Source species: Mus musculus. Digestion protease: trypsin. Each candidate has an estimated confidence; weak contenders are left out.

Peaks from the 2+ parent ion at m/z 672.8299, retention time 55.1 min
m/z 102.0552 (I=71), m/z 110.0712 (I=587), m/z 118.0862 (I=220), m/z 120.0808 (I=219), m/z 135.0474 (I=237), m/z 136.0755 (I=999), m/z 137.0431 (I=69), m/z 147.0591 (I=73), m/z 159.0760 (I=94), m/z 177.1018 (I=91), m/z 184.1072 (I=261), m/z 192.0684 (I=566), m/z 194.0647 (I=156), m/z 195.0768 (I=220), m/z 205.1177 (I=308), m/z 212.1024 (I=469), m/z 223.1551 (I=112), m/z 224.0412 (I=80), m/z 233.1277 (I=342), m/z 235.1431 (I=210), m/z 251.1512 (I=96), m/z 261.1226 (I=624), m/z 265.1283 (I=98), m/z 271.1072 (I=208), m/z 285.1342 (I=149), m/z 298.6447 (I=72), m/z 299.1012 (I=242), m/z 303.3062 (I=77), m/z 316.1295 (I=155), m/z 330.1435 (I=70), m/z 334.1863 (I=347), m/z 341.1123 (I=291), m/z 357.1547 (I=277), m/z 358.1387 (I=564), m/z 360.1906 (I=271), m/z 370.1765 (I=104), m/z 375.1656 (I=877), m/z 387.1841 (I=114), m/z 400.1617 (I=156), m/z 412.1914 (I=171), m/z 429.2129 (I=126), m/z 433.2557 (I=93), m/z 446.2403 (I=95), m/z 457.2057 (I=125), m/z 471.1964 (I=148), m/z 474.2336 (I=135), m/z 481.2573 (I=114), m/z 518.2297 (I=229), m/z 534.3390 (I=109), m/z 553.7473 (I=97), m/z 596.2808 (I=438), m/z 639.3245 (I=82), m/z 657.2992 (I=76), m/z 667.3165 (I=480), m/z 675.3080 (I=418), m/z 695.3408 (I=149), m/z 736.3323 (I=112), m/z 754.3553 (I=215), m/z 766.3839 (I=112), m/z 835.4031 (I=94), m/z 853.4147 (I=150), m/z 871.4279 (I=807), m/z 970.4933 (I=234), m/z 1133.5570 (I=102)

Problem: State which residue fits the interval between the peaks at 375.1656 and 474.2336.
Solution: Peak-to-peak difference 99.0680; matches valine (V), residue mass 99.0684.

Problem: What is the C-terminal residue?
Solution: That is valine (V).

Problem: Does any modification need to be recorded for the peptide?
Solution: Modifications to report: none.

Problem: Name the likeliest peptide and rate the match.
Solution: NPYVPVHFDASV
Assignment confidence: almost certain, 99%

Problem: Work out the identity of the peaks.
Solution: 118.0862 = y1, 205.1177 = y2, 675.3080 = y6, 871.4279 = y8, 970.4933 = y9, 1133.5570 = y10, 212.1024 = b2, 375.1656 = b3, 474.2336 = b4, 657.2992 = y6-H2O, 853.4147 = y8-H2O, 195.0768 = b2-NH3, 357.1547 = b3-H2O, 358.1387 = b3-NH3, 457.2057 = b4-NH3, 184.1072 = a2, 446.2403 = a4, 159.0760 = internal AS, 233.1277 = internal PY-CO, 261.1226 = internal PY, 285.1342 = internal HF, 334.1863 = internal PVH, 360.1906 = internal PYV, 400.1617 = internal HFD, 433.2557 = internal VPVH, 471.1964 = internal HFDA, 481.2573 = internal PVHF, 596.2808 = internal PVHFD, 667.3165 = internal PVHFDA, 110.0712 = immonium H, 120.0808 = immonium F, 136.0755 = immonium Y

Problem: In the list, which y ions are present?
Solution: y1, y2, y6, y8, y9 and y10.

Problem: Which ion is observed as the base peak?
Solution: Ion: immonium Y. m/z: 136.0755. Corresponds to the immonium ion of tyrosine.

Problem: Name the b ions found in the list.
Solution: b2, b3 and b4.

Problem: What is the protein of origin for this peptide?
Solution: Ribonuclease pancreatic (RNASE1, P61823, Bos taurus), residues 139 to 150.